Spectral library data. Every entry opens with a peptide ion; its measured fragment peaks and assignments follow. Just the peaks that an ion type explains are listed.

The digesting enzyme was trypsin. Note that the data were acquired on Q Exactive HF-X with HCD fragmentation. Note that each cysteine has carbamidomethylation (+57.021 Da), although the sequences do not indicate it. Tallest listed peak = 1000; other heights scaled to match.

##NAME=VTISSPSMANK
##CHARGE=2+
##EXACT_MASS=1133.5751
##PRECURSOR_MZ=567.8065
m/z (Th)	height	label
129.104	1000	y1-H2O
130.088	102	y1-NH3
147.115	272	y1
173.131	269	a2
183.115	156	b2-H2O
201.126	350	b2
244.133	245	y2-NH3
296.201	122	b3-H2O
315.171	119	y3-NH3
647.330	249	y6
734.362	170	y7
803.402	273	b8
821.392	442	y8
934.482	248	y9
$$$$
Confidence in the match: highly likely, 90%

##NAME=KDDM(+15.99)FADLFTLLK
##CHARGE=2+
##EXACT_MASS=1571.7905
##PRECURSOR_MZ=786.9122
m/z (Th)	height	label
101.109	81	a1
120.083	361	immonium F
129.104	908	y1-H2O
130.088	258	y1-NH3
147.115	652	y1
199.183	130	int LL-CO
215.142	100	int TL
226.121	135	b2-H2O
227.178	71	int LL
242.190	106	y2-H2O
244.132	159	b2
260.200	621	y2
359.161	244	b3
373.285	209	y3
442.199	125	b4-CH4SO
474.333	211	y4
550.253	66	b9²⁺
589.268	70	b5-CH4SO
591.769	201	b10-H2O²⁺
600.773	170	b10²⁺
621.408	116	y5
724.307	79	b6
734.493	186	y6
754.913	1000	prec-CH4SO²⁺
775.335	80	b7-CH4SO
777.910	157	prec-H2O²⁺
778.401	206	prec-NH3²⁺
839.334	229	b7
849.517	112	y7
888.420	53	b8-CH4SO
920.559	197	y8
952.419	247	b8
1035.485	71	b9-CH4SO
1067.638	146	y9
1099.482	133	b9
1136.540	62	b10-CH4SO
1150.665	75	y10-CH4SO
1182.523	224	b10-H2O
1200.534	242	b10
1214.659	84	y10
1265.692	76	y11-CH4SO
1295.617	69	b11-H2O
1313.620	209	b11
1329.684	55	y11
1362.704	70	b12-CH4SO
1380.720	136	y12-CH4SO
1426.703	79	b12
1444.719	123	y12
$$$$
Confidence in the match: almost certain, 99%